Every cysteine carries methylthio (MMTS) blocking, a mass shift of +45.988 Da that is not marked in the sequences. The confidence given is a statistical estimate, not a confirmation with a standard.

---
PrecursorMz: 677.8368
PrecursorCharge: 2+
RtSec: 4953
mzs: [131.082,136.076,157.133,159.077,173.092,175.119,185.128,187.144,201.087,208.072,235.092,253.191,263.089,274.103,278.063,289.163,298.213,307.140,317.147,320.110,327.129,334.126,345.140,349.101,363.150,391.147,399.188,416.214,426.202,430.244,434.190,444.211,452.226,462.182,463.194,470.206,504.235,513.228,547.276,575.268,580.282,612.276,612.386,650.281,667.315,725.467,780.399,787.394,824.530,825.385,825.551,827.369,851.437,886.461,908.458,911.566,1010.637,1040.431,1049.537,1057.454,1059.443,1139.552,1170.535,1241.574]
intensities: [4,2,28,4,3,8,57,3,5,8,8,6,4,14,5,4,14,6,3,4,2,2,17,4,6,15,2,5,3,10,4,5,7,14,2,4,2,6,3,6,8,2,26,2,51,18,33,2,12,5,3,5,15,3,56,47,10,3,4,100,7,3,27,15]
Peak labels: 175.12 = y1 +R; 289.16 = y2 +N; 452.23 = y3 +Y; 580.28 = y4 +Q; 667.32 = y5 +S; 780.40 = y6 +I; 851.44 = y7 +A; 908.46 = y8 +G; 1057.45 = y9 +C; 1170.54 = y10 +I; 1241.57 = y11 +A; 185.13 = b2 +IA; 298.21 = b3 +I; 504.24 = b5 +CG; 575.27 = b6 +A; 1040.43 = y9-NH3; 157.13 = a2; 547.28 = a6; 235.09 = internal IC-CO; 263.09 = internal IC; 278.06 = internal CGA; 320.11 = internal ICG; 334.13 = internal AIC; 391.15 = internal AICG; 136.08 = imm(Y)
Best hit: IAICGAISQYNR
Confidence in the match: 99%
Modifications: only the fixed ones | Chemical formula: C57H95N17O17S2 | Error: +4.2 ppm | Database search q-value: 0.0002 | Observed mass: 1353.659 Da
Probable co-eluting peptide: SADAVSVIPVLQR [z=2] - 159.08 = b2; 274.10 = b3; 345.14 = b4; 444.21 = b5; 612.39 = y5; 725.47 = y6; 824.53 = y7; 911.57 = y8; 1010.64 = y9

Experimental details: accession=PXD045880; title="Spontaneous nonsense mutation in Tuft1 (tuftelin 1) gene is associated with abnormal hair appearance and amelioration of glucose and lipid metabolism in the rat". The sample comes from Rattus norvegicus. The study asks how a spontaneous nonsense mutation in the Tuft1 gene, found in the BXH6 recombinant inbred rat strain, affects glucose and lipid metabolism. Liver proteomes of four wild-type and four Tuft1 mutant BXH6 rats were compared by label-free DDA proteomics. Recorded for this sample: strain: BXH6 recombinant inbred; material: liver; genotype: wild type. Digest: trypsin. Precursors were fragmented using HCD; instrument: Orbitrap Exploris 480.